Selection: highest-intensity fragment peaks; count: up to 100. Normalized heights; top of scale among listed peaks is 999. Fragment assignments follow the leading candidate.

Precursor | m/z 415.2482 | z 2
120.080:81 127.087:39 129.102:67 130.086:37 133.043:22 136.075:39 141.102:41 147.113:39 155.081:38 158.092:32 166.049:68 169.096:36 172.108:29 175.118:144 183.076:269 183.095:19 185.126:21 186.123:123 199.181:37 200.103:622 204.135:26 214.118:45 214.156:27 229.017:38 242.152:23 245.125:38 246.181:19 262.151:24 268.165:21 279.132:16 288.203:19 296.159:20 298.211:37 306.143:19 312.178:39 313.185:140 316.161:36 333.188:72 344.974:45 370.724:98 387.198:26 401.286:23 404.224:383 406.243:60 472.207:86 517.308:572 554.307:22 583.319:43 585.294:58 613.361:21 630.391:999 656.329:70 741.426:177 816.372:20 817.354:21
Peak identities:
y1 175.118
y2 262.151
y3 333.188
y4 404.224
y5 517.308
y6 630.391
b2 200.103
b3 313.185
y1-NH3 158.092
y2-NH3 245.125
y3-NH3 316.161
y4-NH3 387.198
y6-NH3 613.361
y7-NH3 741.426
y7-H2O++ 370.724
b2-NH3 183.076
b3-NH3 296.159
a2 172.108
prec-H2O++ 406.243
int(LA) 185.126
int(LLA) 298.211
Suggested sequence: AQLLAASR - almost certain
Formula: C35H64N12O11; Error: +0.1 ppm; Share of listed intensity explained: 74%; Bond coverage: 6 of 7; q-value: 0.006; Neutral mass: 828.482 Da

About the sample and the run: Organism of origin: Homo sapiens. Proteolysis was carried out with trypsin. The instrument in this experiment was Orbitrap Eclipse; ions were fragmented by HCD.